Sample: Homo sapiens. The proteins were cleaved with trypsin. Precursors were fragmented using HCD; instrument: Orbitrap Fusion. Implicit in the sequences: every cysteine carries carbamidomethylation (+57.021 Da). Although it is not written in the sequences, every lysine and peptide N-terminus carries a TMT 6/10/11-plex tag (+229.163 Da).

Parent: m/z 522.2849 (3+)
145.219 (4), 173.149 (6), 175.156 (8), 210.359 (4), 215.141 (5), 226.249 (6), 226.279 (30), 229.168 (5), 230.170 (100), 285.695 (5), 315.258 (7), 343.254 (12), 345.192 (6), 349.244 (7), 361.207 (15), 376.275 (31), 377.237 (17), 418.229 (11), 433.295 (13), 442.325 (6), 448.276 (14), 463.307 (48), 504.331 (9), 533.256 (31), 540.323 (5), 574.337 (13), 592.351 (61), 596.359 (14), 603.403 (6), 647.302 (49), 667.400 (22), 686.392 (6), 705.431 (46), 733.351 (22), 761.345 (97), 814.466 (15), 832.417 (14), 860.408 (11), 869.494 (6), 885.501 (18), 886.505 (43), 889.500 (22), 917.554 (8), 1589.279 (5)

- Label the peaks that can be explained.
  y1 (376.275), y2 (463.307), y3 (592.351), y4 (705.431), b1 (361.207), b2 (418.229), b3 (533.256), b4 (647.302), b5 (761.345), b6 (860.408), y3-H2O (574.337), a5 (733.351), a6 (832.417), intact tag (230.170)

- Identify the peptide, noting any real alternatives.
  {"MGDNNVIESK": 0.99}

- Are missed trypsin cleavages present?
  Missed cleavages: none.